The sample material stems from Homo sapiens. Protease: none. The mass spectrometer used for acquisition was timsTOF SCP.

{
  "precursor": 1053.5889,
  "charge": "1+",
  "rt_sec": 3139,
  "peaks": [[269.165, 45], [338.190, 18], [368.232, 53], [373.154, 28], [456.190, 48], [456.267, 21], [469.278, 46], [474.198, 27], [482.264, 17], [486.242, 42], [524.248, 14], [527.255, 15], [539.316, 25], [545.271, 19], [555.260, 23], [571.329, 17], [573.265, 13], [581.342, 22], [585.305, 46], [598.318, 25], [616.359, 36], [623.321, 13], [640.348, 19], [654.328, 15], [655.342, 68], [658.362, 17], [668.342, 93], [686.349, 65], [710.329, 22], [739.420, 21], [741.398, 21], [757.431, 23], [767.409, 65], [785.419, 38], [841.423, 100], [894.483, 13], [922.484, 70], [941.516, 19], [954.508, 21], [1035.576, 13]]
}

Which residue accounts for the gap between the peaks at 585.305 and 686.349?
Taking the difference yields 101.044, in agreement with threonine (T), residue mass 101.048.

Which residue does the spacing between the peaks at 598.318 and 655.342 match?
Gap of 57.024 observed, consistent with residue mass 57.021 for glycine (G).

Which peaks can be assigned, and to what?
| m/z | ion |
|---|---|
| 269.165 | y2 |
| 368.232 | y3 |
| 373.154 | internal WGE |
| 456.267 | b4 |
| 469.278 | y4 |
| 474.198 | internal WGET |
| 486.242 | internal LWGE |
| 585.305 | b5 |
| 598.318 | y5 |
| 655.342 | y6 |
| 658.362 | a6 |
| 668.342 | b6-H2O |
| 686.349 | b6 |
| 757.431 | a7 |
| 767.409 | b7-H2O |
| 785.419 | b7 |
| 841.423 | y7 |
| 894.483 | a8 |
| 922.484 | b8 |
| 954.508 | y8 |
| 1035.576 | precursor-H2O |

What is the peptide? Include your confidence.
{"VLWGETVHL": "high"}

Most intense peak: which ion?
The m/z 841.423 peak is y7, meaning the last 7 residues (WGETVHL), charge 1+.

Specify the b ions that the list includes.
b4, b5, b6, b7 and b8.

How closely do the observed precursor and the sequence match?
The theoretical m/z is 1053.5728, which gives an error of +15.3 ppm.

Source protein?
Mitogen-activated protein kinase kinase kinase 8 (MAP3K8, P41279), residues 197 to 205.